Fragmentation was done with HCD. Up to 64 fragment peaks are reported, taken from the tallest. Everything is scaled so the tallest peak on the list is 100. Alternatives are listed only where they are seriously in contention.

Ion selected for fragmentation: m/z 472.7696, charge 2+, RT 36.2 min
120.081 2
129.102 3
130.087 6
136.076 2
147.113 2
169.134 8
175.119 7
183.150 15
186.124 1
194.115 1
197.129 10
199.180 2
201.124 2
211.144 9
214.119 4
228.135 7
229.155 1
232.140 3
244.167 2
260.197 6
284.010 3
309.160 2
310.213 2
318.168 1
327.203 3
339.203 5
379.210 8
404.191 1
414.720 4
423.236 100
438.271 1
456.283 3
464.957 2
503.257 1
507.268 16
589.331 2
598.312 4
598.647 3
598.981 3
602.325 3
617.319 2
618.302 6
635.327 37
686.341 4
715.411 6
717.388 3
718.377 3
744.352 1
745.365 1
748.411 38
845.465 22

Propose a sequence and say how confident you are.
1. VPLQQGFR (firm, 99%)

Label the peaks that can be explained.
* 120.08 = imm. F
* 169.13 = a2
* 175.12 = y1
* 183.15 = internal PL-28
* 197.13 = b2
* 211.14 = internal PL
* 310.21 = b3
* 318.17 = y5^2+
* 339.20 = internal PLQ
* 379.21 = y3
* 414.72 = y7-17^2+
* 423.24 = y7^2+
* 438.27 = b4
* 507.27 = y4
* 618.30 = y5-17
* 635.33 = y5
* 748.41 = y6
* 845.47 = y7

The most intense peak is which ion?
The peak at m/z 423.236 is y7^2+: the last 7 residues (PLQQGFR), charge 2+.

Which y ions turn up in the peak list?
y1, y3, y4, y5, y6 and y7.

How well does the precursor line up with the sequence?
From the calculated m/z, 472.7693, an error of +0.7 ppm follows.

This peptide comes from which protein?
Doublesex- and mab-3-related transcription factor B1 (DMRTB1, Q96MA1), residues 231 to 238.